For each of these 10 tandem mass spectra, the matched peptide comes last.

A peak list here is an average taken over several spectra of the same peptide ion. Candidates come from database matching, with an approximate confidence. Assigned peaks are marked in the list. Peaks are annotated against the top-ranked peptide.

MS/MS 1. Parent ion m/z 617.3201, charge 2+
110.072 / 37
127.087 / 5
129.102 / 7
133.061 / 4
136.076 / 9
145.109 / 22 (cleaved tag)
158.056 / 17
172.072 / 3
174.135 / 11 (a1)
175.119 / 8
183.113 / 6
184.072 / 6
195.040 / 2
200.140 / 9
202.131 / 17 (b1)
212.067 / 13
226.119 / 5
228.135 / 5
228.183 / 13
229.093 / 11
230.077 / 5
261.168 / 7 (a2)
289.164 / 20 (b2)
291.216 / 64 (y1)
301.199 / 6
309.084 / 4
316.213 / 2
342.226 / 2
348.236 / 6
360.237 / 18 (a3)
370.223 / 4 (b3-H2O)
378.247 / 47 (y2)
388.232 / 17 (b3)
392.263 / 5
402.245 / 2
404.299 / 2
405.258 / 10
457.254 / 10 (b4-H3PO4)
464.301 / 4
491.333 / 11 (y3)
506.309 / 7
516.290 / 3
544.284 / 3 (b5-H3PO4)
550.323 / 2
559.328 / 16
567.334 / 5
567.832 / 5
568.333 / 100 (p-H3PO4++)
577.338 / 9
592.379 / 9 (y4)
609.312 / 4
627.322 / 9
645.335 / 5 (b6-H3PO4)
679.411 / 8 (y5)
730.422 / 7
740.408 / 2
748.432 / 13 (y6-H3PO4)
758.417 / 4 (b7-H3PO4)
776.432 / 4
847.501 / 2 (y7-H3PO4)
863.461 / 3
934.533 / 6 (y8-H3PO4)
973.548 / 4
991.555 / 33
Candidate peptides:
#1 [iTRAQ4plex]-GSVS[Phospho]STISK[iTRAQ4plex] - high, 95%
#2 [iTRAQ4plex]-GSVSS[Phospho]TISK[iTRAQ4plex] - very low, 5%

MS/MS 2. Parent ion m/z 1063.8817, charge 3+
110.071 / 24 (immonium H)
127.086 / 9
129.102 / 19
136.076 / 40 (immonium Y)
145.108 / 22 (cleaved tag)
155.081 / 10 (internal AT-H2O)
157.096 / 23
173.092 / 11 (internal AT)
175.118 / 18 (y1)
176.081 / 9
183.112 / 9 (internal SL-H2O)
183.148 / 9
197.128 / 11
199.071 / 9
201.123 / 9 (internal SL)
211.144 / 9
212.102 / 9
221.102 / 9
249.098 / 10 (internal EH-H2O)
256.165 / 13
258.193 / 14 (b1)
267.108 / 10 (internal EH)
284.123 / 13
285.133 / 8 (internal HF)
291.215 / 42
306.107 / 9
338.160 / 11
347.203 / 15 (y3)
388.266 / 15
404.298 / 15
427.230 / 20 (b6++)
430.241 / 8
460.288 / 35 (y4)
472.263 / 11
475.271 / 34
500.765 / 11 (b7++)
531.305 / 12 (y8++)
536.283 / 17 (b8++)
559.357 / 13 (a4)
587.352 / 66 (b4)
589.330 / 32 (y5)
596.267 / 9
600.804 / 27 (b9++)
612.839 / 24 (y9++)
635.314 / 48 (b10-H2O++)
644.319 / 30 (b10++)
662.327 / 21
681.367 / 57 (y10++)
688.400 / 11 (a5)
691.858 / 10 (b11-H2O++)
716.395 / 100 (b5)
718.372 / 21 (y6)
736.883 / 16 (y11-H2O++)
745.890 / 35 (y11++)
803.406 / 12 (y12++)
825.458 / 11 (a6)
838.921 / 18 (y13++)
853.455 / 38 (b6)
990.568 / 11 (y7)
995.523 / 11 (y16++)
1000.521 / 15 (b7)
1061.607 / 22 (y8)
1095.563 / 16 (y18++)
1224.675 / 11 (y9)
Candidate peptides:
#1 [iTRAQ4plex]-ITDLEHFAESLIADEHYAK[iTRAQ4plex]EEIATR - very high, 99%

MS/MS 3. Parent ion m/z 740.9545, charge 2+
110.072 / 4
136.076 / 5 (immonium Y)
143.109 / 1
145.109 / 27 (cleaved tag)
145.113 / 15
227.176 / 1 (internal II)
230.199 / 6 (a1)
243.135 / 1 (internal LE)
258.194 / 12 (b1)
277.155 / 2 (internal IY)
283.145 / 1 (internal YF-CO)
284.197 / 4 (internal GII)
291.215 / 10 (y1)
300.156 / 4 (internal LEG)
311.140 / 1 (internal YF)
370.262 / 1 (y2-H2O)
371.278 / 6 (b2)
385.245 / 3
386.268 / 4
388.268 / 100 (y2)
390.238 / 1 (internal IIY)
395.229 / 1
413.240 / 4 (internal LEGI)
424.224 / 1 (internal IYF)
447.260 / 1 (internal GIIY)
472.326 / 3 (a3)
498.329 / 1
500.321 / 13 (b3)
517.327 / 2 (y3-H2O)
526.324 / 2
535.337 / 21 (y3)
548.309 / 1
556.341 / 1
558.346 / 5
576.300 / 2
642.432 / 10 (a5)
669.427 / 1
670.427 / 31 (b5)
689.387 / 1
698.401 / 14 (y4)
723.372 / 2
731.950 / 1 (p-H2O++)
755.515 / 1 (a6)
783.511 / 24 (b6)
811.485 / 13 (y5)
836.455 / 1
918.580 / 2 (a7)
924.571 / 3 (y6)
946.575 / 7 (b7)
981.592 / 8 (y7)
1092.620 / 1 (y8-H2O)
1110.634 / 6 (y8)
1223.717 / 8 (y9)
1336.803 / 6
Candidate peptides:
#1 [iTRAQ4plex]-ILEGIIYFPK[iTRAQ4plex] - very high, 99%

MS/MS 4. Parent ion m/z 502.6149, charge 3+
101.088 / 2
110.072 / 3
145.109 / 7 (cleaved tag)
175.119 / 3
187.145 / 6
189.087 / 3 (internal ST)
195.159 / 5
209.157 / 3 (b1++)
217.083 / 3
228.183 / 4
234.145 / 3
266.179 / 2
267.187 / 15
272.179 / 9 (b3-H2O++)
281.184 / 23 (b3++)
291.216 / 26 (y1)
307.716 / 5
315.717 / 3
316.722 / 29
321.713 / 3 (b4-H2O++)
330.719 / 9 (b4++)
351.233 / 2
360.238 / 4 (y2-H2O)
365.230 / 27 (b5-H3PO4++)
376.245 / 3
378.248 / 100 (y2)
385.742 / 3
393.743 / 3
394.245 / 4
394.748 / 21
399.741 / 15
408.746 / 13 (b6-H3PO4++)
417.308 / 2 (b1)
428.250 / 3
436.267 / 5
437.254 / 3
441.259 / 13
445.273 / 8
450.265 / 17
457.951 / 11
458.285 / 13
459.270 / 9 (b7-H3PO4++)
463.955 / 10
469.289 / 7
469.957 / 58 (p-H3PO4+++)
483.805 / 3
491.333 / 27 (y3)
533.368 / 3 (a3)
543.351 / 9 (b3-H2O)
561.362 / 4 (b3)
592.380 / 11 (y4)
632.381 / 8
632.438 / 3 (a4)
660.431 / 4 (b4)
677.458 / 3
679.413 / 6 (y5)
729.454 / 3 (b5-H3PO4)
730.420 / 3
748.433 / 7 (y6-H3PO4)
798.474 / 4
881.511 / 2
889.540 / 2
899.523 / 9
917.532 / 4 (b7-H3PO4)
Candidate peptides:
#1 [iTRAQ4plex]-K[iTRAQ4plex]GSVS[Phospho]STISK[iTRAQ4plex] - very high, 98%

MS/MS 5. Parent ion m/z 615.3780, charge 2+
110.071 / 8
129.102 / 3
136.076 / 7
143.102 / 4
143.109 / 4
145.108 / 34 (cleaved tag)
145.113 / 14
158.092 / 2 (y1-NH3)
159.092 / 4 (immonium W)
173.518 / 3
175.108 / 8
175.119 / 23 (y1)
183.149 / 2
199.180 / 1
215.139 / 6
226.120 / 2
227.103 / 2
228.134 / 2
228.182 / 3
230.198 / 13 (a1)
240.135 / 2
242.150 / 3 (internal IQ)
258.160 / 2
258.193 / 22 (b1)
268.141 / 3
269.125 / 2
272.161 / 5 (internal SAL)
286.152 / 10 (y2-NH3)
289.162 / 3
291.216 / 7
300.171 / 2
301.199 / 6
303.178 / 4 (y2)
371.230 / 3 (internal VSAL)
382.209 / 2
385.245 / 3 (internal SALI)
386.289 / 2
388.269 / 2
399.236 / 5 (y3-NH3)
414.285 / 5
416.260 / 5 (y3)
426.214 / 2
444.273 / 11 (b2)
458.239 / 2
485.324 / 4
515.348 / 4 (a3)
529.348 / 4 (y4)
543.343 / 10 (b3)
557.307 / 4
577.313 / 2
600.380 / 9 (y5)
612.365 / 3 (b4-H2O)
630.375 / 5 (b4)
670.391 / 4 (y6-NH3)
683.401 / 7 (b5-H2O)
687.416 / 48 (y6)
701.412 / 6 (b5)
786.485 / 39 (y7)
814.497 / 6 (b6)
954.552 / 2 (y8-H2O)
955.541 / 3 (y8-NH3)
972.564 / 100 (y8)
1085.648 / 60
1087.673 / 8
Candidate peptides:
#1 [iTRAQ4plex]-IWVSALIQR - very high, 99%

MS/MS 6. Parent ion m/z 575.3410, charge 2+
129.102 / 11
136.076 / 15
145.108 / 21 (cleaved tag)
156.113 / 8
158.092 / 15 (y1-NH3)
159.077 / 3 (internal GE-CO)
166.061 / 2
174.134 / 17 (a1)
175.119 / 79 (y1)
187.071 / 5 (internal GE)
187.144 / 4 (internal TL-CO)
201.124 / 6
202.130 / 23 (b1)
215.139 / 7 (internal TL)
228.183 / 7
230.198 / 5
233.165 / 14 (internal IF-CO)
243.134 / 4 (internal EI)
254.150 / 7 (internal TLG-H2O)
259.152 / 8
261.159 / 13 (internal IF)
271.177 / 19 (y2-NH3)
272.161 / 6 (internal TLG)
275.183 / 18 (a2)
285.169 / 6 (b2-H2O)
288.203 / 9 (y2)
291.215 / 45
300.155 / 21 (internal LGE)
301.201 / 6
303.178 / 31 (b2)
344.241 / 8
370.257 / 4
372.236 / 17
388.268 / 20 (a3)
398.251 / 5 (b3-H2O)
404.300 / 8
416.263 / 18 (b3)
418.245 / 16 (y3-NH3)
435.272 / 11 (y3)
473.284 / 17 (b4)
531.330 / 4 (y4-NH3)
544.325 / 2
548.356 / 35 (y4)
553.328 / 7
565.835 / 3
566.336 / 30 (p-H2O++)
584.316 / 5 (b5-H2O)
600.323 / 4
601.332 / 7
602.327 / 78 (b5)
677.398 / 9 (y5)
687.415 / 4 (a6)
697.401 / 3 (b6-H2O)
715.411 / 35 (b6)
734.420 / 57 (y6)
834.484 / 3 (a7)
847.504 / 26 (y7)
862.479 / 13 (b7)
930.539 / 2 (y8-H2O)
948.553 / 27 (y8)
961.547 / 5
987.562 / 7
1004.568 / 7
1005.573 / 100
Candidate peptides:
#1 [iTRAQ4plex]-GTLGEIFLR - very high, 99%

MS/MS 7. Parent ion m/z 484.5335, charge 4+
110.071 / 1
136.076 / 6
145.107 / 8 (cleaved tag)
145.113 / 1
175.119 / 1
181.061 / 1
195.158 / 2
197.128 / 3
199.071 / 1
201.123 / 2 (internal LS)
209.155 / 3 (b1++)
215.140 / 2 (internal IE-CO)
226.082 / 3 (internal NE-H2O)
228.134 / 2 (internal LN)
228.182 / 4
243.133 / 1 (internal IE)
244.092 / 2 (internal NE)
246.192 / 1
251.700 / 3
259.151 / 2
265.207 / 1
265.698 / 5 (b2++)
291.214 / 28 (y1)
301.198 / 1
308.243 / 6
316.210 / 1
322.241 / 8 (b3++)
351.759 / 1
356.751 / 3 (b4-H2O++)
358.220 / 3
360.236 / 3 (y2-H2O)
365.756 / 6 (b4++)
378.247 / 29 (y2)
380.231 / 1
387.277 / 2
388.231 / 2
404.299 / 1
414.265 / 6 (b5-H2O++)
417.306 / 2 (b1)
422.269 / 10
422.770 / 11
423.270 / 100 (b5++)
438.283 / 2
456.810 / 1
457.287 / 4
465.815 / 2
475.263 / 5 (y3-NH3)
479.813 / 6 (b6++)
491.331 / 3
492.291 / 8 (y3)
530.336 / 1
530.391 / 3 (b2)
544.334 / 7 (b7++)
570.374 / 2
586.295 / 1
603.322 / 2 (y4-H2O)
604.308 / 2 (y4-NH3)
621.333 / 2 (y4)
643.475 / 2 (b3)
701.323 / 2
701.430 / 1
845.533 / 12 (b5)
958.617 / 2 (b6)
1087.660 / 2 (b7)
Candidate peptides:
#1 [iTRAQ4plex]-K[iTRAQ4plex]ILSDIELNENSK[iTRAQ4plex] - very high, 99%

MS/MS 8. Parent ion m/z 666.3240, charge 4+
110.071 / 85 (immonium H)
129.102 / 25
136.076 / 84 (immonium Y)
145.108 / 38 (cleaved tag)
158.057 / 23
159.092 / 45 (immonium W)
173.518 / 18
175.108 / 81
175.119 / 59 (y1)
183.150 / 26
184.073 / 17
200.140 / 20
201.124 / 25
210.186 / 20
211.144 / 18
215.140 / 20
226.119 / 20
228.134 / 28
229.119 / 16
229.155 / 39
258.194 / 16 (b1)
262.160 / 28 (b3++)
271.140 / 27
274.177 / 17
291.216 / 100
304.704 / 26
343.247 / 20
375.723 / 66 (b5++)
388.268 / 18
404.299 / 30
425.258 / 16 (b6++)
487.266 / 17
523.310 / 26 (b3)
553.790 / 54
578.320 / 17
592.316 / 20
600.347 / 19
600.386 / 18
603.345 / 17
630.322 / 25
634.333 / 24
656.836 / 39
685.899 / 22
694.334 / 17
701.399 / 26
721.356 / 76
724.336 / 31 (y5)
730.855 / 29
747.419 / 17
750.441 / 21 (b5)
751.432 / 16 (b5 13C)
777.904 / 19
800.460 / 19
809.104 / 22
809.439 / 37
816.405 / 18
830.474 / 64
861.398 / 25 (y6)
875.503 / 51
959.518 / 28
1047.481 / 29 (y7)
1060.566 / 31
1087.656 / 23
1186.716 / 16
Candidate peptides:
#1 [iTRAQ4plex]-IHQINVEC[Carbamidomethyl]YGSGLWHTWFDR - high, 90%

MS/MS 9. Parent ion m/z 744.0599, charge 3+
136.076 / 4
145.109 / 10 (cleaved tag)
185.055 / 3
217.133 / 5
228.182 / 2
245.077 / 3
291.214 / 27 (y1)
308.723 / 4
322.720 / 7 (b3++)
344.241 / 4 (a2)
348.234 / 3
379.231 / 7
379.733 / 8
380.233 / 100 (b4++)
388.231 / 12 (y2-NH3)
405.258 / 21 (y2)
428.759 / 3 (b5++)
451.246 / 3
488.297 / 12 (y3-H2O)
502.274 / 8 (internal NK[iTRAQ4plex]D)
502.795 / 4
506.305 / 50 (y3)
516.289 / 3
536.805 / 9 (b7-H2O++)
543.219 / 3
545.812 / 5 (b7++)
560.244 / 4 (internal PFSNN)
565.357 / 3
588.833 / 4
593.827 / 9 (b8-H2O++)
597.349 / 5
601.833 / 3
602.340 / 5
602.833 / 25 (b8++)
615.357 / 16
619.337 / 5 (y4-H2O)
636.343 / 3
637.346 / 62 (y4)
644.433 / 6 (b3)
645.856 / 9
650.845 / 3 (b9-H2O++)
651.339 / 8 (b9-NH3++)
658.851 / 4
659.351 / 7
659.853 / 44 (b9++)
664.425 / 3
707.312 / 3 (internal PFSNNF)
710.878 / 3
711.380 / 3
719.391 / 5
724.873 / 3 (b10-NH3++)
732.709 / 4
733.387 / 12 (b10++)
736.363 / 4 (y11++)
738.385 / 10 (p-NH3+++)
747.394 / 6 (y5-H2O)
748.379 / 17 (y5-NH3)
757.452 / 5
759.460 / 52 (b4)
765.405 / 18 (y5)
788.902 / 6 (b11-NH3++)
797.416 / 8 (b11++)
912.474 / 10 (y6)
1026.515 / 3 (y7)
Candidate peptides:
#1 [iTRAQ4plex]-INK[iTRAQ4plex]DPFSNNFQMTNK[iTRAQ4plex] - very high, 99%

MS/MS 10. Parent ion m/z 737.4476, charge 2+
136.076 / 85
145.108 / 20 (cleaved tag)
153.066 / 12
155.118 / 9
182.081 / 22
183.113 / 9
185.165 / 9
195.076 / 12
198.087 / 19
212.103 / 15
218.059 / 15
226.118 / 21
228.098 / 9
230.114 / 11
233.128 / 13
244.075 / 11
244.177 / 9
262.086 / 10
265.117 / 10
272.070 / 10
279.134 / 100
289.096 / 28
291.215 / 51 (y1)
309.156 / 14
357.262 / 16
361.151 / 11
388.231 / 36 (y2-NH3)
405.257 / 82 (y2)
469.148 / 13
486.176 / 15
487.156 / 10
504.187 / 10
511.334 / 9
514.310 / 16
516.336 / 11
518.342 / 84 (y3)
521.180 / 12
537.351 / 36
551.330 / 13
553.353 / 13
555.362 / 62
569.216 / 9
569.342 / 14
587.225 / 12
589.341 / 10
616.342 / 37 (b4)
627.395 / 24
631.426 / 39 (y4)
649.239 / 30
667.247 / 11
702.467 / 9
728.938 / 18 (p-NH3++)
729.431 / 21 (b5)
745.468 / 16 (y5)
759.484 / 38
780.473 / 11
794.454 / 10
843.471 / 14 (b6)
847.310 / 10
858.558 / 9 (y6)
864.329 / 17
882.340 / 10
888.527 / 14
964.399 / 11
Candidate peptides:
#1 [iTRAQ4plex]-LTQEINIINK[iTRAQ4plex] - very high, 99%

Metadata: Sample origin: Plasmodium falciparum. Frag. method: HCD.